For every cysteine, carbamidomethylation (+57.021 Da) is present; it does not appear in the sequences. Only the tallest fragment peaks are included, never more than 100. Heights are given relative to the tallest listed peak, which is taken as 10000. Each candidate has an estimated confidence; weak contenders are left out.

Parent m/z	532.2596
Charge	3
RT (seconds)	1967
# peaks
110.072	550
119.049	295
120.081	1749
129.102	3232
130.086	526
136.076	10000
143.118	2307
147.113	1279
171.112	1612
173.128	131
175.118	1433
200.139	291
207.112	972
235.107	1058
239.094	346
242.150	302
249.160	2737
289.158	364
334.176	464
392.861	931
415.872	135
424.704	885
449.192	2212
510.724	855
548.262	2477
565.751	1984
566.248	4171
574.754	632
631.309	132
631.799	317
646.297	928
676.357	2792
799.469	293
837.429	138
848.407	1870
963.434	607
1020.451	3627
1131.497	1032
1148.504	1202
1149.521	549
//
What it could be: {"VAYIQGDGDKVCNR": "firm, 99%"}
Formula: C66H107N21O23S
Calculated monoisotopic mass: 1593.7569 Da
Precursor mass error: +0.0 ppm
Bond coverage: 11 of 13
Source protein: ALA-interacting subunit 3 (ALIS3, Q9SLK2)
Protein positions: 96-109
Measured neutral mass: 1593.757 Da
Fragment assignments: 136.08: imm(Y); 143.12: a2; 171.11: b2; 175.12: y1; 207.11: int AY-CO; 235.11: int AY; 242.15: int IQ; 289.16: y2; 334.18: b3; 424.70: y7^2; 449.19: y3; 510.72: y9^2; 548.26: y4; 565.75: y10-H2O^2; 566.25: y10-NH3^2; 574.75: y10^2; 631.31: y11^2; 676.36: y5; 848.41: y7; 963.43: y8; 1020.45: y9; 1131.50: y10-NH3; 1148.50: y10

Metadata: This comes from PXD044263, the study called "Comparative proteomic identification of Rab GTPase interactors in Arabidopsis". The sample analysed here came from Arabidopsis thaliana. Experimental condition: strain: Col-0; material: roots; treatment: naphthyl acetic acid; dose: 5 µM; time: 3 days after treatment (17 days growth); medium: 0.3x Murashige and Skoog, 1% sucrose, liquid; extract: anti-GFP co-immunoprecipitation of crosslinked microsomes. Proteins were proteolysed with trypsin. Spectra were acquired on Q Exactive.